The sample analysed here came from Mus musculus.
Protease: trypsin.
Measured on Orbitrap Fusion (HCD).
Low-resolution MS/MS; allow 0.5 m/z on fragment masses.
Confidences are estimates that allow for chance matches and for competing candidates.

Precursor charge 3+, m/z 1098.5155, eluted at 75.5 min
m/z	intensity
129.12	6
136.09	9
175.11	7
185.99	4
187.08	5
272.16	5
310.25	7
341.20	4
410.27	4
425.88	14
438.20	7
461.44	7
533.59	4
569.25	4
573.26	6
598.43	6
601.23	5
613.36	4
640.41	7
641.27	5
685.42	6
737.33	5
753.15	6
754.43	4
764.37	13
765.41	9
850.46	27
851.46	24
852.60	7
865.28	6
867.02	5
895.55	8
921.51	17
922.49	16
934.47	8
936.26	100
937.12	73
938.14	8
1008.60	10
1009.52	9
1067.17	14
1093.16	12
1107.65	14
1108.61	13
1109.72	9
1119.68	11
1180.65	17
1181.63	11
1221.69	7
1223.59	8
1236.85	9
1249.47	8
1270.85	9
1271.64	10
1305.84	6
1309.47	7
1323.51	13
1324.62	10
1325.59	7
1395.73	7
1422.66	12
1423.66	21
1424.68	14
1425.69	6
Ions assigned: y1 +R at 175.11; y4 +QHE at 569.25; y5 +A at 640.41; y7 +PL at 850.46; y7++ at 425.88; y8 +A at 921.51; y8++ at 461.44; y9 +W at 1107.65; y15++ at 936.26; b6 at 764.37; b7 +M at 895.55; b11 at 1323.51; b12 +V at 1422.66; b21++ at 1270.85; b8 or y25+++ at 1008.60; imm. Y at 136.09; b11 13C at 1324.62
Peptide: LRSYEDMIGEEVPPDQYYWAPLAQHER with an M+1 precursor
Probability correct: 0.70
Alternative assignments: LRSYEDMIGEEVPPDQ[+0.9840]YYWAPLAQHER [0.05]; LRSYEDMIGEEVPPDQYYWAPLAQ[+0.9840]HER [0.05]
Neutral mass: 3292.525 Da (M+1 peak)